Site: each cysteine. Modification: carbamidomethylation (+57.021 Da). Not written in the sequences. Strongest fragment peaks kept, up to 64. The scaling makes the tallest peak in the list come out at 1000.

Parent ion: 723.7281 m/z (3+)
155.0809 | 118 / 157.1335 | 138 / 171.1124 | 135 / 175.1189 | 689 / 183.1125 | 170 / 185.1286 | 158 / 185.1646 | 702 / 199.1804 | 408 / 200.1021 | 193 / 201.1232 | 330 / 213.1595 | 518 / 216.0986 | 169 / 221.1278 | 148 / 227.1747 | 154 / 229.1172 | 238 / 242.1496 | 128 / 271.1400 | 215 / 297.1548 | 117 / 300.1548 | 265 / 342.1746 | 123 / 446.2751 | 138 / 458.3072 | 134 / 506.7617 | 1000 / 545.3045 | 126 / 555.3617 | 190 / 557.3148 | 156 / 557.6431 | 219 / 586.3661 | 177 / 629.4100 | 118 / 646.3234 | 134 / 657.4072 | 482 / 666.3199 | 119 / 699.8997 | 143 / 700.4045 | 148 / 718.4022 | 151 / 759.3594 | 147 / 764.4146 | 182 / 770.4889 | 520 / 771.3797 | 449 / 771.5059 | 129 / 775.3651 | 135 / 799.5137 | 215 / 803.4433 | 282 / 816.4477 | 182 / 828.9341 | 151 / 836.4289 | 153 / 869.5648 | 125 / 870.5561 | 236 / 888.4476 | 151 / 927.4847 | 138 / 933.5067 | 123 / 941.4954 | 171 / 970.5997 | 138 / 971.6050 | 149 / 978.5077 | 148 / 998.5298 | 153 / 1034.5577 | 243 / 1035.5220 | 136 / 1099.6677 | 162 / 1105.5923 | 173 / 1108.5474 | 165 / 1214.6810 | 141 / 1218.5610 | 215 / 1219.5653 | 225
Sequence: VLADLEGANADQTAGINIVRK isolated at M+1 (prob. 90%)
Formula: C92H158N28O32 | Calculated monoisotopic mass: 2167.1597 Da | Neutral mass: 2168.162 Da (M+1 peak) | Stretches of unproven order: V1-L2, A3-L5, G7-A10, G15-I16, N17-K21
Fragment ions: a2 at 185.1646; b2 at 213.1595; y5 at 629.4100; y15^2 at 764.4146; y7 at 799.5137; y16^2 at 828.9341; y8 at 870.5561; y9 at 971.6050; y19^2 at 978.5077; y10 at 1099.6677; y11 at 1214.6810
Likely interfering peptide: AAAGAATTLEQLMAK [z=2] - b4 at 271.1400; b5 at 342.1746; y8 at 933.5067; y9 at 1034.5577; y10 at 1105.5923

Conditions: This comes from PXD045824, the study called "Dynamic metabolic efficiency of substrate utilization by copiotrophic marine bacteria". Species in the dataset: Alteromonas macleodii and Ruegeria pomeroyi DSS-3. Sample details: strain: DSS-3; material: cells; medium: glucose + acetate. The digesting enzyme was trypsin. Instrument = Orbitrap Fusion.